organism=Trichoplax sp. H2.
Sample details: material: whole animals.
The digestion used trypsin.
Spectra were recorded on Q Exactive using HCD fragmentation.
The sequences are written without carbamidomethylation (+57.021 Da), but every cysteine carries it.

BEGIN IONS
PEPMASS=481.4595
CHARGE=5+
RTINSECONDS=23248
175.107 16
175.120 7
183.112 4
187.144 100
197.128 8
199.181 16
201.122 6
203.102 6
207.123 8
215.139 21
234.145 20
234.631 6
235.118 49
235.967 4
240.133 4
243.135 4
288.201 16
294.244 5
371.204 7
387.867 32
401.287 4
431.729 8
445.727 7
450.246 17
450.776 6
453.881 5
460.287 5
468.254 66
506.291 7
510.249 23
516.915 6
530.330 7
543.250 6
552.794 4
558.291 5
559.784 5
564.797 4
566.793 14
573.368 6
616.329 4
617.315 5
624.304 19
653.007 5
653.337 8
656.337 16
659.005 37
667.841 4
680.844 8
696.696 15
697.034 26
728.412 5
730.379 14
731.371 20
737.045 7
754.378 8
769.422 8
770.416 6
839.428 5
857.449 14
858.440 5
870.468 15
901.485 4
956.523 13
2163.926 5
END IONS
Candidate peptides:
* ITTIAERADLPHEVEFLPHSK	very likely
Precursor error: +0.7 ppm; Share of listed intensity explained: 55%; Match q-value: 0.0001; Source protein: Galactokinase (TRIADDRAFT_53667, B3RPU6); Protein positions: 69-89; Precursor neutral mass: 2402.261 Da; Residues the ladder does not order: I1-T2, A5-E13, F16-L17, S20-K21
Annotated peaks: 187.144 a2, 468.254 y4, 235.118 int(PH), 659.005 y17 3+, 697.034 y18 3+ isotope, 215.139 b2, 234.145 y2, 450.246 y4-H2O, 175.107 int(TT-CO), 696.696 y18 3+, 857.449 y7, 730.379 y19 3+, 956.523 y8, 197.128 b2-H2O, 207.123 int(PH-CO), 371.204 y3, 234.631 y4 2+, 203.102 int(TT), 839.428 y7-H2O, 728.412 y6